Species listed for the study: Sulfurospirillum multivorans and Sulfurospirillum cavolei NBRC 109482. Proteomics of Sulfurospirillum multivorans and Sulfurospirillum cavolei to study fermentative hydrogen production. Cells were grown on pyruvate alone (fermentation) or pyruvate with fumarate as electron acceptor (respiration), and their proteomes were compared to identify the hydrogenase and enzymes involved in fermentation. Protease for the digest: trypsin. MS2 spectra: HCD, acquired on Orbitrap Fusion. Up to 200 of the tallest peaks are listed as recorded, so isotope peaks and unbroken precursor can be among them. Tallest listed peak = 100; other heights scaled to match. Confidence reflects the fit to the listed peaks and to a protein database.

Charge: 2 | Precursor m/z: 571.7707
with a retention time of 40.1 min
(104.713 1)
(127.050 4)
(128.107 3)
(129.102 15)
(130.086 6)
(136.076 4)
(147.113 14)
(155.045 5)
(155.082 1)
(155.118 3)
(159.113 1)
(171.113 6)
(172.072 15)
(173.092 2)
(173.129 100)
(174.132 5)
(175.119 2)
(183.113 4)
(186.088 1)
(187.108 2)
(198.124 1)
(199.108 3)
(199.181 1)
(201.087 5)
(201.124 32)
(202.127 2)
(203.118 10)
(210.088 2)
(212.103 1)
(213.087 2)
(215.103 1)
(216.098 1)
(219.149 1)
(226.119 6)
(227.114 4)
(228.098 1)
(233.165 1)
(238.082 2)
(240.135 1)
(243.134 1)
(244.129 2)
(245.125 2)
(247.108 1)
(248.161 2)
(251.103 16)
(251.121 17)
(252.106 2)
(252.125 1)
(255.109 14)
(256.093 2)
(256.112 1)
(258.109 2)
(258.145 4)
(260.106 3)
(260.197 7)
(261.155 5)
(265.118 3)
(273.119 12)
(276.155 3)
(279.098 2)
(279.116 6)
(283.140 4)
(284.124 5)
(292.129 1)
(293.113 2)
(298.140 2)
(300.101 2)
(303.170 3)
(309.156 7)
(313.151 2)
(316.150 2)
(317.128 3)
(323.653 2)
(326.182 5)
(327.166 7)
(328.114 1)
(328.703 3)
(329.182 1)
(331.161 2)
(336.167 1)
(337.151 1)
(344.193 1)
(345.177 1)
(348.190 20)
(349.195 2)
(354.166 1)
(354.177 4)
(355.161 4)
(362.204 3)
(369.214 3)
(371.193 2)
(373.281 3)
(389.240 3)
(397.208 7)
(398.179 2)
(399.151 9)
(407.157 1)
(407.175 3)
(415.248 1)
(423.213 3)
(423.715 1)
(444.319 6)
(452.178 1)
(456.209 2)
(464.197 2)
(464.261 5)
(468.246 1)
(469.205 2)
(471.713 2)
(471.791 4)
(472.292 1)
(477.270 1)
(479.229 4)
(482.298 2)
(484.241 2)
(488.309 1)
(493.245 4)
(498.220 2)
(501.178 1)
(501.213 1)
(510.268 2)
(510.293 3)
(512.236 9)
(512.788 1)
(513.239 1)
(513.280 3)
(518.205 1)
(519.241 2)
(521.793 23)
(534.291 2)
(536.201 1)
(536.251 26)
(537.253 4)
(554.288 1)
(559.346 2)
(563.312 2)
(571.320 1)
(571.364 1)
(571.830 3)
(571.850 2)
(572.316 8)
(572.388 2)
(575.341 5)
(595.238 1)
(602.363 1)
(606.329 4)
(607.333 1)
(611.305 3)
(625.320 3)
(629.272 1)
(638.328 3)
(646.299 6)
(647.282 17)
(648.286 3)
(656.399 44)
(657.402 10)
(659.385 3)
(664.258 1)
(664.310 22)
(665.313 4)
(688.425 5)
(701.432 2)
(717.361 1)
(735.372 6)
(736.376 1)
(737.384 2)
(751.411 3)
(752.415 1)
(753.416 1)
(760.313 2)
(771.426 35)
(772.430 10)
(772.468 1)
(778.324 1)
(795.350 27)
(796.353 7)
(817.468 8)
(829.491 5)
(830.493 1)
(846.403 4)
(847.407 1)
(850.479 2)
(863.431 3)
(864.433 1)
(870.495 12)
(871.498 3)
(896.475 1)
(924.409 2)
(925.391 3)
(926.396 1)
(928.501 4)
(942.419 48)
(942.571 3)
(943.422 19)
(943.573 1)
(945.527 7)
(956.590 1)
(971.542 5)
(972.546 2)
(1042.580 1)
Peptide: SIFMQGMSNK
Conf.: confident
Modified residues: none | Monoisotopic mass: 1141.5260 Da | Error: +0.7 ppm | Bonds covered: 8 of 9 | Protein match: Outer membrane receptor (SMUL_2085, A0AA86AM44) | Location: 132-141 | Observed mass: 1141.527 Da
Peak assignments:
y1: 147.113
y2: 261.155
y5: 536.251
y7(2+): 398.179
y8: 942.419
y8(2+): 471.713
b2: 201.124
b3: 348.190
b4: 479.229
b6: 664.310
b7: 795.350
y1-H2O: 129.102
y1-NH3: 130.086
y2-NH3: 244.129
y3-NH3: 331.161
y6-H2O(2+): 323.653
y8-H2O: 924.409
y8-NH3: 925.391
b2-H2O: 183.113
b6-H2O: 646.299
b6-NH3: 647.282
b7-NH3: 778.324
a2: 173.129
int(QG): 186.088
int(FM-CO): 251.121
int(MQ): 260.106
int(FM): 279.116
int(MQG): 317.128
int(FMQ): 407.175
int(FMQG): 464.197
a2 M+1: 174.132
b2 M+1: 202.127
int(FM-CO) M+1: 252.125
b3 M+1: 349.195
y5 M+1: 537.253
b6-NH3 M+1: 648.286
b6 M+1: 665.313
b7 M+1: 796.353
y8-NH3 M+1: 926.396
y8 M+1: 943.422
Further peaks fit a co-eluting peptide: TPQELSVLEK, 2+, precursor 572.32. Ions: b2 199.108, y2 276.155, b3 327.166, y3 389.240, b4 456.209, y4 488.309, y5 575.341, y6 688.425, y7 817.468, y8 945.527, y9 1042.580